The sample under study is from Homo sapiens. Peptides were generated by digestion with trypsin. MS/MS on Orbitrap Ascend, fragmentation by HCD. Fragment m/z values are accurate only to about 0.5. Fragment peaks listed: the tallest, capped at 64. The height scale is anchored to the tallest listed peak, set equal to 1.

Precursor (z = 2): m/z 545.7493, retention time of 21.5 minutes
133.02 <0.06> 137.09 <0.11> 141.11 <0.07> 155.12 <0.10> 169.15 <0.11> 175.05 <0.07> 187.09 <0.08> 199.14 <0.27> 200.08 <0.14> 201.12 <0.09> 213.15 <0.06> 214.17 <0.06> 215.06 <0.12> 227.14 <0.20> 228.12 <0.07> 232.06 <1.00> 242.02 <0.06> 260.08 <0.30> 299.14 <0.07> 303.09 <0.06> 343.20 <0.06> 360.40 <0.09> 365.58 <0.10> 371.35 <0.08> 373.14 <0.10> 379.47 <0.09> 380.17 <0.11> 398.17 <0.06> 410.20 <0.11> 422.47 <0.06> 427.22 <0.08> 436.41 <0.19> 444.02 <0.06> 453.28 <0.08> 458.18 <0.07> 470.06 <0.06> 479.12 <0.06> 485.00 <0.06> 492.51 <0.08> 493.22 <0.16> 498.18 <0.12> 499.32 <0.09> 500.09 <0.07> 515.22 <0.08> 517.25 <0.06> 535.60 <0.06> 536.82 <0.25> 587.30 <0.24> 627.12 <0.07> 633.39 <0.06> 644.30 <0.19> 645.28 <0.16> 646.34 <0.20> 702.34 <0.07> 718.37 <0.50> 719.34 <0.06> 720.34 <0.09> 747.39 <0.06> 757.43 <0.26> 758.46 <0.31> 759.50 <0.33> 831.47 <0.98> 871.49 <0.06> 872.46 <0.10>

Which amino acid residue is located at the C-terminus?
Lysine, i.e. K.

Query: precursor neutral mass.
1089.484 Da = 2 × (m/z − 1.00728).

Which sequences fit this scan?
* C(+57.02)VIMC(+57.02)QGSK(+8.01) (firm)

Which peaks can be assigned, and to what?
{"133.02": "a1", "137.09": "y1-H2O", "155.12": "y1", "232.06": "a2", "260.08": "b2", "299.14": "y3", "373.14": "b3", "410.20": "y4-NH3", "427.22": "y4", "536.82": "precursor-H2O(2+)", "587.30": "y5", "646.34": "b5-H2O", "718.37": "y6", "719.34": "y6 M+1", "831.47": "y7"}

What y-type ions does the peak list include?
y1, y3, y4, y5, y6 and y7.